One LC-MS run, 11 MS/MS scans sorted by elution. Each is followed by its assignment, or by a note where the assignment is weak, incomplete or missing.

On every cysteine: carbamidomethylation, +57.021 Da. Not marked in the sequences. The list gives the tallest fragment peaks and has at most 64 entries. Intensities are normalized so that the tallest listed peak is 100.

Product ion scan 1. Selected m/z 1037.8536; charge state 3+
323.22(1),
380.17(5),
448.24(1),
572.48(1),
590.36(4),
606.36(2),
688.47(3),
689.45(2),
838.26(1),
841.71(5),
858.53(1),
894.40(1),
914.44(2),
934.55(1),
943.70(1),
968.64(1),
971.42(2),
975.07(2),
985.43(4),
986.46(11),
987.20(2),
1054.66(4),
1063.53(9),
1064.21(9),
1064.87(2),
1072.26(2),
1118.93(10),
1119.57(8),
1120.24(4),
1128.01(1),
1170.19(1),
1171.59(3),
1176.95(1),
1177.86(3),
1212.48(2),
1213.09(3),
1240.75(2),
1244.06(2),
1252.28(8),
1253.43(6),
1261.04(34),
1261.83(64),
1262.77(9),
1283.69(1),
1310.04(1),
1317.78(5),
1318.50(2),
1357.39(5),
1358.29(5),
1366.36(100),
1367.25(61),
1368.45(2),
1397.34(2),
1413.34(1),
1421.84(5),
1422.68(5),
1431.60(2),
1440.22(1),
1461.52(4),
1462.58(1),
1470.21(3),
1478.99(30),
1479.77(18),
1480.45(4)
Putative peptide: GPPQPLPAVQPSGPINMEETRPEGSYFSK picked at isotope +1
Confidence: 0.65
Alternatives: GPPQPLPAVQ(+0.98)PSGPINMEETRPEGSYFSK, 0.15
From protein: PALM2-AKAP2 fusion protein (PALM2AKAP2, Q9Y2D5)
Ion assignments for the first candidate:
323.22(1) none,
380.17(5) b4,
448.24(1) none,
572.48(1) none,
590.36(4) b6,
606.36(2) none,
688.47(3) y6,
689.45(2) none,
838.26(1) none,
841.71(5) b17++,
858.53(1) none,
894.40(1) none,
914.44(2) none,
934.55(1) none,
943.70(1) none,
968.64(1) none,
971.42(2) none,
975.07(2) none,
985.43(4) b10,
986.46(11) y27+++,
987.20(2) none,
1054.66(4) none,
1063.53(9) y19++,
1064.21(9) none,
1064.87(2) none,
1072.26(2) none,
1118.93(10) y20-H2O++ or y20-NH3++,
1119.57(8) none,
1120.24(4) none,
1128.01(1) none,
1170.19(1) none,
1171.59(3) y10,
1176.95(1) none,
1177.86(3) none,
1212.48(2) none,
1213.09(3) none,
1240.75(2) none,
1244.06(2) none,
1252.28(8) y23-H2O++,
1253.43(6) none,
1261.04(34) y23++,
1261.83(64) none,
1262.77(9) none,
1283.69(1) none,
1310.04(1) none,
1317.78(5) y24++,
1318.50(2) none,
1357.39(5) none,
1358.29(5) none,
1366.36(100) y25++,
1367.25(61) none,
1368.45(2) none,
1397.34(2) none,
1413.34(1) none,
1421.84(5) none,
1422.68(5) none,
1431.60(2) none,
1440.22(1) none,
1461.52(4) none,
1462.58(1) none,
1470.21(3) none,
1478.99(30) y27++,
1479.77(18) none,
1480.45(4) none

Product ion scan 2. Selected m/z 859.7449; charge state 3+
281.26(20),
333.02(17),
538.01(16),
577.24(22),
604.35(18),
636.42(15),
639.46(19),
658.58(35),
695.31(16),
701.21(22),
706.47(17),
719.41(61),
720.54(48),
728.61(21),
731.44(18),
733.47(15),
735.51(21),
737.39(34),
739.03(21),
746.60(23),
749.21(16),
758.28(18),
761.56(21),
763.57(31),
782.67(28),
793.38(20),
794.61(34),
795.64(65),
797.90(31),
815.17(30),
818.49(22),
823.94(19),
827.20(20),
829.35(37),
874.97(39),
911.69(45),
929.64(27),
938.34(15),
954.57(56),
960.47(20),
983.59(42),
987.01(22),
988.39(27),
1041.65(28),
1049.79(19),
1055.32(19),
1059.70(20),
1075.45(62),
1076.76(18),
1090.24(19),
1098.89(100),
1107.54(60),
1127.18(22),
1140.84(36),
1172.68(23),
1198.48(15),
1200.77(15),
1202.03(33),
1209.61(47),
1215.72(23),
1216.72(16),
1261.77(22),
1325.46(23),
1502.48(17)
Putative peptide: YTEHSTVGLAQQWDQLDQLGMR picked at isotope +1
Confidence: 0.85
Alternatives: none in contention
Formula: C111H170N32O37S
Bond coverage: 11 of 21
From protein: Spectrin alpha chain, non-erythrocytic 1 (SPTAN1, Q13813)
Ion assignments:
281.26(20) none,
333.02(17) none,
538.01(16) none,
577.24(22) none,
604.35(18) y5,
636.42(15) none,
639.46(19) none,
658.58(35) b12++,
695.31(16) y11++,
701.21(22) b6-H2O or y6-H2O,
706.47(17) none,
719.41(61) y6,
720.54(48) none,
728.61(21) y19+++,
731.44(18) none,
733.47(15) none,
735.51(21) none,
737.39(34) none,
739.03(21) none,
746.60(23) none,
749.21(16) none,
758.28(18) none,
761.56(21) none,
763.57(31) none,
782.67(28) none,
793.38(20) none,
794.61(34) y13++,
795.64(65) none,
797.90(31) none,
815.17(30) none,
818.49(22) b7,
823.94(19) none,
827.20(20) none,
829.35(37) none,
874.97(39) none,
911.69(45) none,
929.64(27) y16++ or b16++,
938.34(15) none,
954.57(56) none,
960.47(20) y8,
983.59(42) none,
987.01(22) b17++,
988.39(27) b9,
1041.65(28) none,
1049.79(19) none,
1055.32(19) none,
1059.70(20) none,
1075.45(62) y9,
1076.76(18) none,
1090.24(19) none,
1098.89(100) none,
1107.54(60) b19++,
1127.18(22) b20-H2O++,
1140.84(36) none,
1172.68(23) none,
1198.48(15) none,
1200.77(15) none,
1202.03(33) b21++,
1209.61(47) none,
1215.72(23) none,
1216.72(16) none,
1261.77(22) y10,
1325.46(23) none,
1502.48(17) none

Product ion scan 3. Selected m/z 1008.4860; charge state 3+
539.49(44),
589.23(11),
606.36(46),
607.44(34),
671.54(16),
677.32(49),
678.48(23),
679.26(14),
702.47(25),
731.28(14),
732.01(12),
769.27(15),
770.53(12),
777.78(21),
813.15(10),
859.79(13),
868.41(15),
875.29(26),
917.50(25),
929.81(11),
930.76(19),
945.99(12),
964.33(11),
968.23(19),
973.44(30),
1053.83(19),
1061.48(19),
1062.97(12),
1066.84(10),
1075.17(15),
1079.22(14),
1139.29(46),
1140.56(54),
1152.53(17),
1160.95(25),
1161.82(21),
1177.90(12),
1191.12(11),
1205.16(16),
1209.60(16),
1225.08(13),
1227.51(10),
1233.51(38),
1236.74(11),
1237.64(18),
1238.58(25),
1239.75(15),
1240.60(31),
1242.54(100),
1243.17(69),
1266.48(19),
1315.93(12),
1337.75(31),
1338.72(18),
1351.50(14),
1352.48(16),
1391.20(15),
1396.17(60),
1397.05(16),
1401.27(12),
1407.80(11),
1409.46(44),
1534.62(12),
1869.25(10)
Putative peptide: SGDAAIVEMVPGKPMCVESFSQYPPLGR picked at isotope +1
Confidence: 0.35
Alternatives: none in contention
Ion assignments:
539.49(44) y5,
589.23(11) none,
606.36(46) none,
607.44(34) none,
671.54(16) none,
677.32(49) b14++,
678.48(23) none,
679.26(14) none,
702.47(25) y6,
731.28(14) none,
732.01(12) none,
769.27(15) none,
770.53(12) y13++,
777.78(21) none,
813.15(10) none,
859.79(13) none,
868.41(15) none,
875.29(26) none,
917.50(25) y8,
929.81(11) none,
930.76(19) none,
945.99(12) none,
964.33(11) none,
968.23(19) y17-H2O++,
973.44(30) b10,
1053.83(19) b20++,
1061.48(19) none,
1062.97(12) none,
1066.84(10) none,
1075.17(15) y19++,
1079.22(14) none,
1139.29(46) none,
1140.56(54) y20++,
1152.53(17) none,
1160.95(25) b22++,
1161.82(21) none,
1177.90(12) none,
1191.12(11) none,
1205.16(16) y21++,
1209.60(16) none,
1225.08(13) none,
1227.51(10) none,
1233.51(38) b23-H2O++,
1236.74(11) none,
1237.64(18) b13-H2O,
1238.58(25) b13-NH3,
1239.75(15) b13-NH3 M+1,
1240.60(31) none,
1242.54(100) b23++,
1243.17(69) none,
1266.48(19) none,
1315.93(12) none,
1337.75(31) y24-H2O++,
1338.72(18) none,
1351.50(14) none,
1352.48(16) none,
1391.20(15) none,
1396.17(60) b26++,
1397.05(16) none,
1401.27(12) none,
1407.80(11) none,
1409.46(44) none,
1534.62(12) none,
1869.25(10) none

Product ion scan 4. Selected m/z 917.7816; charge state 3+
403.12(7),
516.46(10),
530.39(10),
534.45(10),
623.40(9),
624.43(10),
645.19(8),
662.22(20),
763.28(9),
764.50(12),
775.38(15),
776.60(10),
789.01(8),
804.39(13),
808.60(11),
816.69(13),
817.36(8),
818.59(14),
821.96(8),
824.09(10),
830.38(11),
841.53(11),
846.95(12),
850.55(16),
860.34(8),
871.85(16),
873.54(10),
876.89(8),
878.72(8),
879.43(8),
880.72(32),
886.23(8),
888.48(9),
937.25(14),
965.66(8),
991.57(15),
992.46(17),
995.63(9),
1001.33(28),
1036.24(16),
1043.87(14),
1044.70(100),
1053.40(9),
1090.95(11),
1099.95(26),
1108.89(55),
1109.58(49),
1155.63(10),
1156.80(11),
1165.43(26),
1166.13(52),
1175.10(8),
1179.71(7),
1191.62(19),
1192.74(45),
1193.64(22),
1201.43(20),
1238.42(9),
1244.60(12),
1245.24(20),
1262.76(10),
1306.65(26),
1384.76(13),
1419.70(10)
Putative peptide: no reliable match

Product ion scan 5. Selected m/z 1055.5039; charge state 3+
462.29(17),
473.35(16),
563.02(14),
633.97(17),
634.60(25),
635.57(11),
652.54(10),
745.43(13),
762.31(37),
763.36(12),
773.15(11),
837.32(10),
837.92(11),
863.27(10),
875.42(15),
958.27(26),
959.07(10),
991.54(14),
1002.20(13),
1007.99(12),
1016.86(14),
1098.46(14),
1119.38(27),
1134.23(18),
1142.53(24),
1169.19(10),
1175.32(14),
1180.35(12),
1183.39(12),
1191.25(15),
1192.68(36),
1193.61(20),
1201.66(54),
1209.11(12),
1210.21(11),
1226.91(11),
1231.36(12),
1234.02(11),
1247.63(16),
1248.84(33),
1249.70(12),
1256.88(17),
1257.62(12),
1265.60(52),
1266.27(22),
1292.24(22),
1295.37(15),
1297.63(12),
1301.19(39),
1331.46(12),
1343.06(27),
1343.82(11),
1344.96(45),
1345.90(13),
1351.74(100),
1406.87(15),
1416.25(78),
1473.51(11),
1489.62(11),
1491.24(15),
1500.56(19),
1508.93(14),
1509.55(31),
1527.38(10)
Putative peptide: ALEQQVEEM(+15.99)KTQLEELEDELQATEDAK picked at isotope +1
Confidence: 0.90
Alternatives: none in contention
Formula: C131H215N33O55S
Bond coverage: 11 of 26
From protein: Myosin-9 (MYH9, P35579)
Ion assignments:
462.29(17) y4,
473.35(16) none,
563.02(14) none,
633.97(17) none,
634.60(25) none,
635.57(11) none,
652.54(10) b11++,
745.43(13) none,
762.31(37) y7,
763.36(12) y7 M+1,
773.15(11) b13++,
837.32(10) b14++,
837.92(11) none,
863.27(10) none,
875.42(15) y8,
958.27(26) none,
959.07(10) none,
991.54(14) none,
1002.20(13) none,
1007.99(12) none,
1016.86(14) none,
1098.46(14) none,
1119.38(27) y10 or y19++,
1134.23(18) none,
1142.53(24) none,
1169.19(10) none,
1175.32(14) none,
1180.35(12) none,
1183.39(12) none,
1191.25(15) none,
1192.68(36) b20-H2O++,
1193.61(20) none,
1201.66(54) b20++,
1209.11(12) none,
1210.21(11) none,
1226.91(11) none,
1231.36(12) none,
1234.02(11) none,
1247.63(16) none,
1248.84(33) none,
1249.70(12) none,
1256.88(17) none,
1257.62(12) none,
1265.60(52) b21++,
1266.27(22) none,
1292.24(22) b22-H2O++,
1295.37(15) none,
1297.63(12) y22++,
1301.19(39) b22++,
1331.46(12) none,
1343.06(27) none,
1343.82(11) none,
1344.96(45) none,
1345.90(13) none,
1351.74(100) b23++,
1406.87(15) none,
1416.25(78) b24++,
1473.51(11) none,
1489.62(11) none,
1491.24(15) none,
1500.56(19) none,
1508.93(14) none,
1509.55(31) b26++,
1527.38(10) none

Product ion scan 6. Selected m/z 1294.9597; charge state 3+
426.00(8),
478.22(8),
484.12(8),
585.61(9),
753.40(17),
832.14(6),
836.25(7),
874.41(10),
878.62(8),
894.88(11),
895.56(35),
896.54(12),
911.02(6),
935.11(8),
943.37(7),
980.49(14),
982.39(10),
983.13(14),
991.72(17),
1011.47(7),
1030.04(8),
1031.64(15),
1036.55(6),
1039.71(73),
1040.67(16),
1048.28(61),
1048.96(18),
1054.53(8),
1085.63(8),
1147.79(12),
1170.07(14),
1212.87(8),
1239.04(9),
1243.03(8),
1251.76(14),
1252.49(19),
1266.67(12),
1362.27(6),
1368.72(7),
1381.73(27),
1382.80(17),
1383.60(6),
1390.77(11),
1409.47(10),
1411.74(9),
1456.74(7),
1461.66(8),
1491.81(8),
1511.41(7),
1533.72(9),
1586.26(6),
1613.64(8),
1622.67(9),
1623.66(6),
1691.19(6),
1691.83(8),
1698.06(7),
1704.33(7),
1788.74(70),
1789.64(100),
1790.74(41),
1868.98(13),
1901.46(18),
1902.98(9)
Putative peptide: NMQEPIALHEMDTSN(+0.98)GVLLPFYDPDTSIIYLCGK
Confidence: 0.80
Alternatives: none in contention
Ion assignments:
426.00(8) none,
478.22(8) none,
484.12(8) none,
585.61(9) y10++,
753.40(17) y6,
832.14(6) none,
836.25(7) none,
874.41(10) none,
878.62(8) none,
894.88(11) y15++,
895.56(35) none,
896.54(12) none,
911.02(6) none,
935.11(8) b17++,
943.37(7) none,
980.49(14) none,
982.39(10) b18-H2O++,
983.13(14) none,
991.72(17) b18++,
1011.47(7) none,
1030.04(8) none,
1031.64(15) none,
1036.55(6) y9-H2O,
1039.71(73) none,
1040.67(16) none,
1048.28(61) b19++,
1048.96(18) none,
1054.53(8) y9,
1085.63(8) none,
1147.79(12) none,
1170.07(14) b21++,
1212.87(8) none,
1239.04(9) none,
1243.03(8) b22-H2O++ or b22-NH3++,
1251.76(14) b22++,
1252.49(19) none,
1266.67(12) y11,
1362.27(6) none,
1368.72(7) none,
1381.73(27) y12,
1382.80(17) y12 M+1,
1383.60(6) none,
1390.77(11) none,
1409.47(10) b12,
1411.74(9) none,
1456.74(7) b26-H2O++,
1461.66(8) none,
1491.81(8) none,
1511.41(7) none,
1533.72(9) none,
1586.26(6) none,
1613.64(8) none,
1622.67(9) b29++,
1623.66(6) none,
1691.19(6) y30++,
1691.83(8) y14,
1698.06(7) none,
1704.33(7) none,
1788.74(70) y15,
1789.64(100) none,
1790.74(41) none,
1868.98(13) b33++ or b17,
1901.46(18) none,
1902.98(9) none

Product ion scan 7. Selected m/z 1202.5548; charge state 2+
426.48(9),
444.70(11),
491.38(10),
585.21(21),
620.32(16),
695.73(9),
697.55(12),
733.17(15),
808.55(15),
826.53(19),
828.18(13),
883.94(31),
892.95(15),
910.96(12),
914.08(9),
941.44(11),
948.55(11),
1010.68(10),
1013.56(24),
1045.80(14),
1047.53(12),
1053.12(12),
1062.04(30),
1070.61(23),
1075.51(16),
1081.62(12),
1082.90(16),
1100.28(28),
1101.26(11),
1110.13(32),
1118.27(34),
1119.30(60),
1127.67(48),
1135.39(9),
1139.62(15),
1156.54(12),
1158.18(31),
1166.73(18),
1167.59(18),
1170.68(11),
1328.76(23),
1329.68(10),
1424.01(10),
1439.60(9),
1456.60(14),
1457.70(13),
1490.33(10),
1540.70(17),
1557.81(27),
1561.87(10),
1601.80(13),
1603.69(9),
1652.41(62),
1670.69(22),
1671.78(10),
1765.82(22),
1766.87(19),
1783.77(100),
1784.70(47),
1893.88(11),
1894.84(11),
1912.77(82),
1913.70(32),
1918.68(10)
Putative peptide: EENLSMHQMLDQTLLELNNM picked at isotope +1
Confidence: 0.90
Alternatives: none in contention
Formula: C99H163N27O36S3
Bond coverage: 10 of 19
Ion assignments:
426.48(9) none,
444.70(11) none,
491.38(10) y4,
585.21(21) none,
620.32(16) y5,
695.73(9) none,
697.55(12) none,
733.17(15) y6,
808.55(15) none,
826.53(19) none,
828.18(13) none,
883.94(31) none,
892.95(15) none,
910.96(12) none,
914.08(9) none,
941.44(11) a8,
948.55(11) none,
1010.68(10) none,
1013.56(24) b17++,
1045.80(14) none,
1047.53(12) none,
1053.12(12) none,
1062.04(30) none,
1070.61(23) b18++,
1075.51(16) y9,
1081.62(12) none,
1082.90(16) none,
1100.28(28) b9,
1101.26(11) b9 M+1,
1110.13(32) none,
1118.27(34) none,
1119.30(60) none,
1127.67(48) b19++,
1135.39(9) none,
1139.62(15) none,
1156.54(12) none,
1158.18(31) none,
1166.73(18) none,
1167.59(18) none,
1170.68(11) none,
1328.76(23) none,
1329.68(10) none,
1424.01(10) none,
1439.60(9) b12-NH3,
1456.60(14) b12,
1457.70(13) b12 M+1,
1490.33(10) none,
1540.70(17) b13-NH3,
1557.81(27) b13,
1561.87(10) none,
1601.80(13) none,
1603.69(9) none,
1652.41(62) none,
1670.69(22) b14,
1671.78(10) b14 M+1,
1765.82(22) b15-H2O,
1766.87(19) b15-H2O M+1,
1783.77(100) b15,
1784.70(47) b15 M+1,
1893.88(11) none,
1894.84(11) none,
1912.77(82) b16,
1913.70(32) b16 M+1,
1918.68(10) none

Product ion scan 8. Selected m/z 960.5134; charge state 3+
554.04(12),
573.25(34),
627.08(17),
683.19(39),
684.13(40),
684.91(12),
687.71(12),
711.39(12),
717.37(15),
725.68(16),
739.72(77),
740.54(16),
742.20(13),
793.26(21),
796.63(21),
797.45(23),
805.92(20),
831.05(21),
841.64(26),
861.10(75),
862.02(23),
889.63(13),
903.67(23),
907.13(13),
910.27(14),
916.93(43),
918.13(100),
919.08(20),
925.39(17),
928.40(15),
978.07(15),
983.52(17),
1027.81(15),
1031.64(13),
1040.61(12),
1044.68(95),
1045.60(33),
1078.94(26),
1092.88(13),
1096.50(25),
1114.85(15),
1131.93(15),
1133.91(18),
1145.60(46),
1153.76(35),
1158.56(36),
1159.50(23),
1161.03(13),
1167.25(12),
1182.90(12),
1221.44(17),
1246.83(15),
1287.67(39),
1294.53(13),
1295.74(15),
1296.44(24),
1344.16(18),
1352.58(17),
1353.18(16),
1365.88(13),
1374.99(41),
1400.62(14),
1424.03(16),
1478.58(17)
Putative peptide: LGDPAEYAHLVQAIIENPFLNGEVIR picked at isotope +1
Confidence: 0.90
Alternatives: none in contention
Formula: C131H204N34O39
Bond coverage: 12 of 25
From protein: 3-hydroxyacyl-CoA dehydrogenase type-2 (HSD17B10, Q99714)
Ion assignments:
554.04(12) none,
573.25(34) y5,
627.08(17) none,
683.19(39) b13++,
684.13(40) none,
684.91(12) none,
687.71(12) none,
711.39(12) none,
717.37(15) none,
725.68(16) none,
739.72(77) b14++,
740.54(16) none,
742.20(13) none,
793.26(21) y14++,
796.63(21) b15++,
797.45(23) none,
805.92(20) none,
831.05(21) none,
841.64(26) none,
861.10(75) b16++,
862.02(23) none,
889.63(13) none,
903.67(23) y24+++,
907.13(13) none,
910.27(14) none,
916.93(43) none,
918.13(100) b17++,
919.08(20) none,
925.39(17) none,
928.40(15) none,
978.07(15) none,
983.52(17) none,
1027.81(15) none,
1031.64(13) none,
1040.61(12) none,
1044.68(95) y9,
1045.60(33) y9 M+1,
1078.94(26) none,
1092.88(13) none,
1096.50(25) b20++,
1114.85(15) none,
1131.93(15) none,
1133.91(18) none,
1145.60(46) none,
1153.76(35) b21++,
1158.56(36) y10,
1159.50(23) y10 M+1,
1161.03(13) none,
1167.25(12) none,
1182.90(12) none,
1221.44(17) none,
1246.83(15) b23++,
1287.67(39) y11,
1294.53(13) b12,
1295.74(15) none,
1296.44(24) b24++,
1344.16(18) none,
1352.58(17) b25++,
1353.18(16) none,
1365.88(13) none,
1374.99(41) none,
1400.62(14) y12,
1424.03(16) none,
1478.58(17) b14

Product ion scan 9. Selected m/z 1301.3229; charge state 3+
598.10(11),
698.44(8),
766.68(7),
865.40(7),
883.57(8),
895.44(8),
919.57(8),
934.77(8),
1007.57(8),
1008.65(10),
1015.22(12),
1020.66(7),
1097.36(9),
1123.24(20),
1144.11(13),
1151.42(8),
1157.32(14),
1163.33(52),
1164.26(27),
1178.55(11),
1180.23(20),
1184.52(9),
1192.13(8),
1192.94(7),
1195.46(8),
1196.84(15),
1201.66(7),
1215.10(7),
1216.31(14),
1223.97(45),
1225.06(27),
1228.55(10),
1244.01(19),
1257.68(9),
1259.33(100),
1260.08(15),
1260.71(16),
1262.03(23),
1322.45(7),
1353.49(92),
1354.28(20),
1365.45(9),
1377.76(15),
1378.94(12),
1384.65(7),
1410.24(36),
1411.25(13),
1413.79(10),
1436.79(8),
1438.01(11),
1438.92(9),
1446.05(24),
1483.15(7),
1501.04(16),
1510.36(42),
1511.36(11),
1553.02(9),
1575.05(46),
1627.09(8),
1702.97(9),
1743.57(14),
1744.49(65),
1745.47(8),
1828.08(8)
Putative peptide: VSLDPELEEALTSASDTELCDLAAILGM(+15.99)HNLITN(+0.98)TK
Confidence: 0.30
Alternatives: VSLDPELEEALTSASDTELCDLAAILGM(+15.99)HN(+0.98)LITNTK, 0.25
Ion assignments for the first candidate:
598.10(11) none,
698.44(8) none,
766.68(7) none,
865.40(7) b8-H2O,
883.57(8) b8,
895.44(8) none,
919.57(8) none,
934.77(8) none,
1007.57(8) none,
1008.65(10) none,
1015.22(12) none,
1020.66(7) none,
1097.36(9) none,
1123.24(20) y20++,
1144.11(13) none,
1151.42(8) none,
1157.32(14) none,
1163.33(52) y32+++,
1164.26(27) none,
1178.55(11) b11-H2O,
1180.23(20) none,
1184.52(9) none,
1192.13(8) none,
1192.94(7) none,
1195.46(8) b22++,
1196.84(15) b11,
1201.66(7) y33+++,
1215.10(7) y22-H2O++,
1216.31(14) none,
1223.97(45) y22++,
1225.06(27) none,
1228.55(10) none,
1244.01(19) none,
1257.68(9) none,
1259.33(100) y23++,
1260.08(15) none,
1260.71(16) none,
1262.03(23) none,
1322.45(7) b25++,
1353.49(92) y25++,
1354.28(20) none,
1365.45(9) none,
1377.76(15) none,
1378.94(12) none,
1384.65(7) b13,
1410.24(36) y26++,
1411.25(13) none,
1413.79(10) none,
1436.79(8) y27-H2O++,
1438.01(11) none,
1438.92(9) none,
1446.05(24) y27++,
1483.15(7) none,
1501.04(16) none,
1510.36(42) y28++,
1511.36(11) none,
1553.02(9) none,
1575.05(46) y29++,
1627.09(8) y15,
1702.97(9) none,
1743.57(14) none,
1744.49(65) y32++,
1745.47(8) none,
1828.08(8) b34++

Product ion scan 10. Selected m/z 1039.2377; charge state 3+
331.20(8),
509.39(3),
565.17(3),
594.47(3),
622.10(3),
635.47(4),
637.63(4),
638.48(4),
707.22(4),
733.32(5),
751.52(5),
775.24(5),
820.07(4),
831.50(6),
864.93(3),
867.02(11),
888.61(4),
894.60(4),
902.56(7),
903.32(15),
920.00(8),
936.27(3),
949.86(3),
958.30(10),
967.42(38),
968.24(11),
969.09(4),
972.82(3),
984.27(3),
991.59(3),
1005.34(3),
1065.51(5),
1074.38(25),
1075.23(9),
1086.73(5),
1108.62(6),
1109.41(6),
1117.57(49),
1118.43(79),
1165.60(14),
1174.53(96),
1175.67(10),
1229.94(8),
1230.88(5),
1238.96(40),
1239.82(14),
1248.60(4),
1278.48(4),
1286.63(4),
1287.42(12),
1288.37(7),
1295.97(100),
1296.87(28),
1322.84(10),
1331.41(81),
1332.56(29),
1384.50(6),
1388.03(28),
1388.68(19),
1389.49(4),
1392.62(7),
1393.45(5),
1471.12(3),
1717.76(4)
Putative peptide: IGGILANELSVDEAALHAAVIAINEAIDRR picked at isotope +1
Confidence: 0.55
Alternatives: IGGILAN(+0.98)ELSVDEAALHAAVIAINEAIDRR, 0.25
Ion assignments for the first candidate:
331.20(8) y2,
509.39(3) none,
565.17(3) none,
594.47(3) none,
622.10(3) none,
635.47(4) y11++,
637.63(4) none,
638.48(4) none,
707.22(4) none,
733.32(5) none,
751.52(5) b8-NH3,
775.24(5) none,
820.07(4) none,
831.50(6) y15++,
864.93(3) none,
867.02(11) y16++,
888.61(4) none,
894.60(4) none,
902.56(7) y17++,
903.32(15) none,
920.00(8) none,
936.27(3) none,
949.86(3) none,
958.30(10) y18-H2O++,
967.42(38) y18++,
968.24(11) none,
969.09(4) none,
972.82(3) none,
984.27(3) none,
991.59(3) none,
1005.34(3) none,
1065.51(5) none,
1074.38(25) y20++,
1075.23(9) none,
1086.73(5) none,
1108.62(6) y21-H2O++,
1109.41(6) none,
1117.57(49) y21++,
1118.43(79) none,
1165.60(14) none,
1174.53(96) y22++,
1175.67(10) none,
1229.94(8) y23-H2O++,
1230.88(5) none,
1238.96(40) y23++,
1239.82(14) none,
1248.60(4) none,
1278.48(4) none,
1286.63(4) y24-H2O++,
1287.42(12) none,
1288.37(7) none,
1295.97(100) y24++,
1296.87(28) none,
1322.84(10) y12-H2O or y25-NH3++,
1331.41(81) y25++,
1332.56(29) none,
1384.50(6) none,
1388.03(28) y26++,
1388.68(19) none,
1389.49(4) none,
1392.62(7) b28++,
1393.45(5) none,
1471.12(3) b29++,
1717.76(4) none

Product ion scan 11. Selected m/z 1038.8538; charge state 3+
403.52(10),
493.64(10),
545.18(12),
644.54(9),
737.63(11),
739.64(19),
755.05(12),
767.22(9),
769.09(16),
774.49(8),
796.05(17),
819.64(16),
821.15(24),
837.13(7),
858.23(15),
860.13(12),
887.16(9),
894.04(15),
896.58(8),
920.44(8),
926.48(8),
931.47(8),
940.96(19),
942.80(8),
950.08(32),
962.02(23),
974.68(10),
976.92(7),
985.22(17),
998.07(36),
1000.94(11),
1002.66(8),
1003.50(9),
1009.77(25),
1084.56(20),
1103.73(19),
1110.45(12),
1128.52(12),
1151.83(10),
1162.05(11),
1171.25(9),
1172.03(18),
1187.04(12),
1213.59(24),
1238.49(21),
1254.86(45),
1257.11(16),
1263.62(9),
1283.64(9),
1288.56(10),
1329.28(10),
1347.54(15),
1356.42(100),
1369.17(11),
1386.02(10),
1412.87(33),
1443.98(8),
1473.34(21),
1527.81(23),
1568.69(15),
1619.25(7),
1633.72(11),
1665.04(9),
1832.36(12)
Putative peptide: SQDDEIGDGTTGVVVLAGALLEEAEQLLDR picked at isotope +1
Confidence: 0.70
Alternatives: SQDDEIGDGTTGVVVLAGALLEEAEQ(+0.98)LLDR, 0.10
Ion assignments for the first candidate:
403.52(10) none,
493.64(10) none,
545.18(12) none,
644.54(9) y5,
737.63(11) b15++,
739.64(19) none,
755.05(12) none,
767.22(9) none,
769.09(16) none,
774.49(8) none,
796.05(17) none,
819.64(16) none,
821.15(24) y15++,
837.13(7) none,
858.23(15) b18++,
860.13(12) b8,
887.16(9) none,
894.04(15) none,
896.58(8) none,
920.44(8) y17++,
926.48(8) none,
931.47(8) none,
940.96(19) b20-H2O++,
942.80(8) none,
950.08(32) b20++,
962.02(23) none,
974.68(10) none,
976.92(7) none,
985.22(17) none,
998.07(36) y19++,
1000.94(11) none,
1002.66(8) none,
1003.50(9) none,
1009.77(25) none,
1084.56(20) y9-H2O,
1103.73(19) none,
1110.45(12) none,
1128.52(12) none,
1151.83(10) none,
1162.05(11) b24-H2O++,
1171.25(9) b24++,
1172.03(18) none,
1187.04(12) none,
1213.59(24) y24++,
1238.49(21) none,
1254.86(45) none,
1257.11(16) none,
1263.62(9) none,
1283.64(9) none,
1288.56(10) none,
1329.28(10) none,
1347.54(15) none,
1356.42(100) b27++,
1369.17(11) none,
1386.02(10) none,
1412.87(33) b28++,
1443.98(8) none,
1473.34(21) none,
1527.81(23) y14,
1568.69(15) b16-H2O,
1619.25(7) none,
1633.72(11) none,
1665.04(9) none,
1832.36(12) none

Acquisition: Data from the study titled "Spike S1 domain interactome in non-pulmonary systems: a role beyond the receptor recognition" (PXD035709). The biological source of the sample is Homo sapiens. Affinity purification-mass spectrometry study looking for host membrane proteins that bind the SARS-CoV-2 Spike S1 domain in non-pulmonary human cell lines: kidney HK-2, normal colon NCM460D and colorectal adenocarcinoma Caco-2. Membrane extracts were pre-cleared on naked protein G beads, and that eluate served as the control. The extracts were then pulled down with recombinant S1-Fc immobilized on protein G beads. Sample conditions: strain: HK-2 (kidney); material: cell membrane protein extract; treatment: pre-clearing control (naked protein G beads); extract: protein G bead eluate (5% SDS). Cleavage enzyme: trypsin. MS/MS on LTQ, fragmentation by CID. MS2 resolution: low (0.5 m/z tolerance).